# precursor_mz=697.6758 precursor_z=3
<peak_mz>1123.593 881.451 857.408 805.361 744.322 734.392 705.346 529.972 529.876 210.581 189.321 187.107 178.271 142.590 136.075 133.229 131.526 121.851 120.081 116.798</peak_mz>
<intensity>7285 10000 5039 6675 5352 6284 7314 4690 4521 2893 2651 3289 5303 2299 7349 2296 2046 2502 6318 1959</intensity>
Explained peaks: {"y6": 734.392, "y7": 881.451, "y9": 1123.593, "b7": 805.361, "y14-NH3 2+": 857.408, "internal-VS": 187.107, "immonium F": 120.081, "immonium Y": 136.075}
Match: FNVSEEVYEIFQNTMLK [highly likely, 90%]
Mods: none
Precursor mass error: +1.2 ppm
Bond coverage: 4 of 16
Protein match: Transketolase (tkt, P66962)
Taxon: Staphylococcus aureus
Stretches of unproven order: F1-V7, E9-I10, Q12-K17

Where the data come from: The sample analysed here came from Staphylococcus aureus. Digestion enzyme: trypsin. The instrument was Orbitrap Fusion Lumos.